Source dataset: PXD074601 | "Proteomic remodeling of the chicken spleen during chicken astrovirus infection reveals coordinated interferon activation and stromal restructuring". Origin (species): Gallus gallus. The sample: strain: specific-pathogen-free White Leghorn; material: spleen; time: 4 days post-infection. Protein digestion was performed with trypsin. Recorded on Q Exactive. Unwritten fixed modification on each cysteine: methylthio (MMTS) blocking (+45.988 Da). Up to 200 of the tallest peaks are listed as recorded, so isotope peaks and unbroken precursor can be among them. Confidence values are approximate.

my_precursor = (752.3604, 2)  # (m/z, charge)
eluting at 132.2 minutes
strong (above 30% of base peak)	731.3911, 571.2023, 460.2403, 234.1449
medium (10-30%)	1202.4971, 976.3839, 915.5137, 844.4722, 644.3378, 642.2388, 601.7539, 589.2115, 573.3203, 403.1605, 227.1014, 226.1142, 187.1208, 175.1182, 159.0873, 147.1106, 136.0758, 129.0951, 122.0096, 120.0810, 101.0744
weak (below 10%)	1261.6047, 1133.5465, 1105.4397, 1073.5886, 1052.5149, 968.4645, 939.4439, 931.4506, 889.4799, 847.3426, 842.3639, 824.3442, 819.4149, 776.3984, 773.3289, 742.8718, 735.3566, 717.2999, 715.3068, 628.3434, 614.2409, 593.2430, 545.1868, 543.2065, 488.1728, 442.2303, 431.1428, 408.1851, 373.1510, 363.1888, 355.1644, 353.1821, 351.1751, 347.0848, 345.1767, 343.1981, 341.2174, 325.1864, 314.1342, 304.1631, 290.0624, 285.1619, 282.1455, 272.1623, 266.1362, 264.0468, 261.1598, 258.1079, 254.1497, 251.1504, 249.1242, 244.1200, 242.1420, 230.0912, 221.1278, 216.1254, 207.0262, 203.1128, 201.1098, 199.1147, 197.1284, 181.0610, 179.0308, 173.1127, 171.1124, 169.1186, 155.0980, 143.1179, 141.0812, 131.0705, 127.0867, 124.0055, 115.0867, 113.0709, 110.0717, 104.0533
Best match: [-17.0265]-QLGCGTALSALPESK, 99%
PTMs: cyclisation to pyroglutamate on the N-terminus | Matched intensity: 47% | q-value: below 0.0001
Annotated peaks: LG-CO internal = 143.1179, y1 = 147.1106, LG internal = 171.1124, GC-CO internal = 179.0308, a2 = 197.1284, GC internal = 207.0262, PE internal = 227.1014, y2 = 234.1449, a3 = 254.1497, GCG internal = 264.0468, ALS internal = 272.1623, b3 = 282.1455, PES internal = 314.1342, GTAL internal = 343.1981, y3-H2O = 345.1767, y3 = 363.1888, b4 = 431.1428, y4-H2O = 442.2303, y4 = 460.2403, b5 = 488.1728, b6-H2O = 571.2023, y5 = 573.3203, b6 = 589.2115, b7-H2O = 642.2388, y7 = 731.3911, b8 = 773.3289, b9-H2O = 842.3639, y8 = 844.4722, y9 = 915.5137, y11 = 1073.5886, y13-H2O = 1261.6047